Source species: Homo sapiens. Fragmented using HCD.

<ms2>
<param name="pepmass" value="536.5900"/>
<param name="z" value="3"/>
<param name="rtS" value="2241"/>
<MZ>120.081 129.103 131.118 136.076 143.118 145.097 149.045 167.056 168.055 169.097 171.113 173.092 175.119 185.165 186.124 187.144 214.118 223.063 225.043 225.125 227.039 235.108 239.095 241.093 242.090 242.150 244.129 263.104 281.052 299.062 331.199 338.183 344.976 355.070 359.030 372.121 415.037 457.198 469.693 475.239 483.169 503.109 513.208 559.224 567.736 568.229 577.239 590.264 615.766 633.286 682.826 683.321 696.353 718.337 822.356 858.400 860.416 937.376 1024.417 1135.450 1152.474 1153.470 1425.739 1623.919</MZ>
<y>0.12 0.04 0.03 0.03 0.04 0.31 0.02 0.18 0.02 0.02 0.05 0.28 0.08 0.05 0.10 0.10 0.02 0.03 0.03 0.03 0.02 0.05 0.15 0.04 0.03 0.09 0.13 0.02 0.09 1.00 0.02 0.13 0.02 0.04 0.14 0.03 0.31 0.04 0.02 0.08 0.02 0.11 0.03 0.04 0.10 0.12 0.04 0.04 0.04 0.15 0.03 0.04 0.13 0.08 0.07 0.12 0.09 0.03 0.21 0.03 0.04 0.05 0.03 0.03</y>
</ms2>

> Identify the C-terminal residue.
The residue is arginine (R).

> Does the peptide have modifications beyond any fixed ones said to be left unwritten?
No, nothing to report.

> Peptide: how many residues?
Residue count: 14.

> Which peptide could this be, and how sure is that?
{"TAAVLQSDTMDHYR": 0.99}

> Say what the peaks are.
145.097	a2
173.092	b2
1024.417	y8
633.286	y10^2+
338.183	y2
244.129	b3
568.229	y9-17^2+
567.736	y9-18^2+
242.150	AAV internal
175.119	y1
475.239	y3
718.337	y12^2+
822.356	y6
1153.470	y9 isotope
590.264	y4
1152.474	y9
937.376	y7
136.076	Imm-Y
1135.450	y9-17
682.826	y11^2+